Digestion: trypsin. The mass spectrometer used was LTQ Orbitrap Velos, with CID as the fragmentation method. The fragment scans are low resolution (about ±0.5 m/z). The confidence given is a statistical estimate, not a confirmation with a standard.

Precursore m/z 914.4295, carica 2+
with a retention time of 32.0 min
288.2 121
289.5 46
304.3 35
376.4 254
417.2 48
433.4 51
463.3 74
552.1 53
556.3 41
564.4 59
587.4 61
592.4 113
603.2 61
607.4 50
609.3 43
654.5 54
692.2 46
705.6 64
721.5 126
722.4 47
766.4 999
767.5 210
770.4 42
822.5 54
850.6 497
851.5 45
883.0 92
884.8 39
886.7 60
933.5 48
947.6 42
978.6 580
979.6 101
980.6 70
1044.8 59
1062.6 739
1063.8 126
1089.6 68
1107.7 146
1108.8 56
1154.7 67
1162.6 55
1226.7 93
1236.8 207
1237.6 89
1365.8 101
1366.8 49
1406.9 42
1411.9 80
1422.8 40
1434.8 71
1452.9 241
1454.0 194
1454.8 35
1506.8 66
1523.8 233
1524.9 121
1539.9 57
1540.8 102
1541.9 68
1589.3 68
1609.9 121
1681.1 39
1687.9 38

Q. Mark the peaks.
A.
m/z 288.2: y2+
m/z 376.4: b1+
m/z 417.2: y3+
m/z 463.3: b2+
m/z 564.4: a3+
m/z 592.4: b3+
m/z 721.5: b4+
m/z 722.4: b4+ iso1
m/z 766.4: y6+
m/z 767.5: y6+ iso1
m/z 822.5: a5+
m/z 850.6: b5+
m/z 851.5: b5+ iso1
m/z 947.6: b6+
m/z 978.6: y8+
m/z 979.6: y8+ iso1
m/z 1044.8: b7-H2O+
m/z 1062.6: b7+
m/z 1063.8: b7+ iso1
m/z 1089.6: y9-H2O+
m/z 1107.7: y9+
m/z 1108.8: y9+ iso1
m/z 1236.8: y10+
m/z 1237.6: y10+ iso1
m/z 1365.8: y11+
m/z 1366.8: y11+ iso1
m/z 1411.9: b10+
m/z 1434.8: y12-H2O+
m/z 1452.9: y12+
m/z 1454.0: y12+ iso1
m/z 1540.8: b11+
m/z 1541.9: b11+ iso1

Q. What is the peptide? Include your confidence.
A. (itraq8)-ASEEEPDYGEELR
Match confidence: 99%

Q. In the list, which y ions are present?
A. y2, y3, y6, y8, y9, y10, y11 and y12.

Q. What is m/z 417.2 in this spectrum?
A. The peak at m/z 417.2 is y3+: the last 3 residues (ELR), charge 1+.